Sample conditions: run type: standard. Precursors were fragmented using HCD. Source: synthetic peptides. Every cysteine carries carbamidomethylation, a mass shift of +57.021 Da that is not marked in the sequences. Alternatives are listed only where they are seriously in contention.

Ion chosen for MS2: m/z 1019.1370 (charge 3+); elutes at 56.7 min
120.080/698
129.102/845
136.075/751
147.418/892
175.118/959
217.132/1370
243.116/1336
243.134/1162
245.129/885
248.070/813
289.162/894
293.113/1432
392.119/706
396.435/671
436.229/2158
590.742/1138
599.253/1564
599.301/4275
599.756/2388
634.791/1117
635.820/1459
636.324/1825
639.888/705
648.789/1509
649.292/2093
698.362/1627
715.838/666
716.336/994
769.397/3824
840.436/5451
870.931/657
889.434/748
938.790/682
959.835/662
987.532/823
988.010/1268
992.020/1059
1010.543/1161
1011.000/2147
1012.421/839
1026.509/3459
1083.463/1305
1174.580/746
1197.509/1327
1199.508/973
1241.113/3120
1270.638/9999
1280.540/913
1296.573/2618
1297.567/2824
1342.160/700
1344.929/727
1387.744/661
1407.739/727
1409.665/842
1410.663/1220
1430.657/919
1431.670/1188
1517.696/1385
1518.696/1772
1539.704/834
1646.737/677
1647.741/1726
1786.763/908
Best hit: YEEAKEDFANVIESCPFWAAVYFNR [99%]
Modifications: only the fixed ones
Formula: C141H195N33O42S
Calculated monoisotopic mass: 3054.3858 Da
Mass error: +1.1 ppm
Intensity explained: 65%
Order taken from the database: Y1-E2, E3-F8, P16-F17, V21-Y22
Fragment assignments: y1 = 175.118; y2 = 289.162; y3 = 436.229; y5 = 698.362; y6 = 769.397; y7 = 840.436; y8 = 1026.509; y10 = 1270.638; y10 2+ = 635.820; y11 = 1430.657; y11 2+ = 715.838; y12 = 1517.696; y13 = 1646.737; b2 = 293.113; b8 = 1012.421; b9 = 1083.463; b10 = 1197.509; b10 2+ = 599.253; b11 = 1296.573; b11 2+ = 648.789; b12 = 1409.665; b10-NH3 2+ = 590.742; int(PF-CO) = 217.132; int(IE) = 243.134; int(PF) = 245.129; int(SC) = 248.070; F immonium = 120.080; Y immonium = 136.075; y10 2+ 13C = 636.324; b11 2+ 13C = 649.292; y11 2+ 13C = 716.336; b11 13C = 1297.567; b12 13C = 1410.663; y11 13C = 1431.670; y12 13C = 1518.696